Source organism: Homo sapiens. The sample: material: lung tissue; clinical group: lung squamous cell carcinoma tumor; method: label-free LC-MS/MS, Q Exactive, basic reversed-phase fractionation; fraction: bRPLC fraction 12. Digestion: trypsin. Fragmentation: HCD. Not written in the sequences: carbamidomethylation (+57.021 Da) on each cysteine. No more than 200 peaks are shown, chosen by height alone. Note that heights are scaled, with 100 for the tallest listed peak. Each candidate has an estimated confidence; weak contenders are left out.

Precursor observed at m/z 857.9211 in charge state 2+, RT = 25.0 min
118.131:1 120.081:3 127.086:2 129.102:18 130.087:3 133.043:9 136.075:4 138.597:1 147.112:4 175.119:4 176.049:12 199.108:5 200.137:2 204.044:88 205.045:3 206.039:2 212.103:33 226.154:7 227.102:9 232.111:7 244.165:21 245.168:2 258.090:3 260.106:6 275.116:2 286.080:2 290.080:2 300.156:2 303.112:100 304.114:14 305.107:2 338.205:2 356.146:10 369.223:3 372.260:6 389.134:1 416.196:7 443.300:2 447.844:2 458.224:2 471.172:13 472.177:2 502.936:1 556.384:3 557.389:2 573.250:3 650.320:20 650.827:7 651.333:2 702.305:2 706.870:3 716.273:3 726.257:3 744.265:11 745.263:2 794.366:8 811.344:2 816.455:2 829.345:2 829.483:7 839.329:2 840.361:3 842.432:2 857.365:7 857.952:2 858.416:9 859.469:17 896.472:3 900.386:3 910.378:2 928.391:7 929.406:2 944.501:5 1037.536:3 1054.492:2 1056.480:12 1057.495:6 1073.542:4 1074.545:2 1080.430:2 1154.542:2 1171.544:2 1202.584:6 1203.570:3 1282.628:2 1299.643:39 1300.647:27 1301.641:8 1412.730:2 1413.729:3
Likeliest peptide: [Carbamyl]-CVLPEEDSGELAKPK (99%)
PTMs: carbamylation on the N-terminus; Chemical formula: C72H119N19O27S; Calculated monoisotopic mass: 1713.8244 Da; Precursor error: +1.9 ppm; Intensity explained: 70%; Backbone bonds with an ion: 12 of 14; Order not shown by the fragments: S8-E10
Annotation: 303.112 (b2); 204.044 (b1); 1299.643 (y12); 1300.647 (y12 M+1); 244.165 (y2); 650.320 (y12²⁺); 129.102 (y1-H2O); 304.114 (b2 M+1); 471.172 (internal PEED); 176.049 (a1); 356.146 (internal PEE); 227.102 (internal PE); 133.043 (imm(C(cam))); 1301.641 (y12 M+2); 226.154 (y2-H2O); 650.827 (y12²⁺ M+1); 416.196 (b3); 829.483 (y8); 372.260 (y3); 1202.584 (y11); 199.108 (internal PE-CO); 944.501 (y9); 147.112 (y1); 1073.542 (y10); 556.384 (y5); 130.087 (y1-NH3); 205.045 (b1 M+1); 1413.729 (y13 M+1); 706.870 (y13²⁺); 1074.545 (y10 M+1); 557.389 (y5 M+1); 1412.730 (y13); 1282.628 (y12-NH3); 651.333 (y12²⁺ M+2); 300.156 (internal GEL); 443.300 (y4); 275.116 (a2); 472.177 (internal PEED M+1); 245.168 (y2 M+1); 200.137 (internal AK)